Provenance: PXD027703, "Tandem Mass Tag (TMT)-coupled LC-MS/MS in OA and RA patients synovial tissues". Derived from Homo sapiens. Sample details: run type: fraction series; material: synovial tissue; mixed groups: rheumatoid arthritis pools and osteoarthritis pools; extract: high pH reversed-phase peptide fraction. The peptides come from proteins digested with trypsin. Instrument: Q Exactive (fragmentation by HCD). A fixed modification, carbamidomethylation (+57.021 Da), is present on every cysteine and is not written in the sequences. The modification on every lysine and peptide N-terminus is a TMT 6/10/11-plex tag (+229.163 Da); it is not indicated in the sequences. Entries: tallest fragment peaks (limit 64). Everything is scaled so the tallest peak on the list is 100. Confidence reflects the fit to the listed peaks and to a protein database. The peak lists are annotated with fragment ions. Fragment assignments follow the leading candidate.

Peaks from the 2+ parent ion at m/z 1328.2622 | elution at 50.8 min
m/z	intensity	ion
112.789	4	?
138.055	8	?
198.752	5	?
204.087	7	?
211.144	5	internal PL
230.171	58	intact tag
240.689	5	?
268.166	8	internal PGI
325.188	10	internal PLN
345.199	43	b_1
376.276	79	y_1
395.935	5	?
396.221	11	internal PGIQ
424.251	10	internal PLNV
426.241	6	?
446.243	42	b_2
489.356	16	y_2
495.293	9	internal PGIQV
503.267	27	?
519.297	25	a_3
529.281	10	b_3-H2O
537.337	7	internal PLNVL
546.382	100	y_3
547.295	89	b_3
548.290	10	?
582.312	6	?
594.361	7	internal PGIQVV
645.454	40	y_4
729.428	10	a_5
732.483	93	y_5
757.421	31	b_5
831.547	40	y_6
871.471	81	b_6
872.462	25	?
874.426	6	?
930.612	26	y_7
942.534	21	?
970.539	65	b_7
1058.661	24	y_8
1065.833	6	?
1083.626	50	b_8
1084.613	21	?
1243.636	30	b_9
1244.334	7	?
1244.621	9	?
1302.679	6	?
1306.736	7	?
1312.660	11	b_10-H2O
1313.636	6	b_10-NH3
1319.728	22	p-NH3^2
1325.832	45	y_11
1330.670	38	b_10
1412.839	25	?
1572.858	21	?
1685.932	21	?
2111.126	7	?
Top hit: DTTPLNVLCSPGIQVVSVGIK
Assignment confidence: confident, 99%
Modifications: only the fixed ones
Theoretical neutral mass: 2654.5083 Da
Intensity explained: 81%
Species: Homo sapiens
Observed mass: 2654.510 Da
Stretches of unproven order: P4-L5, P11-I13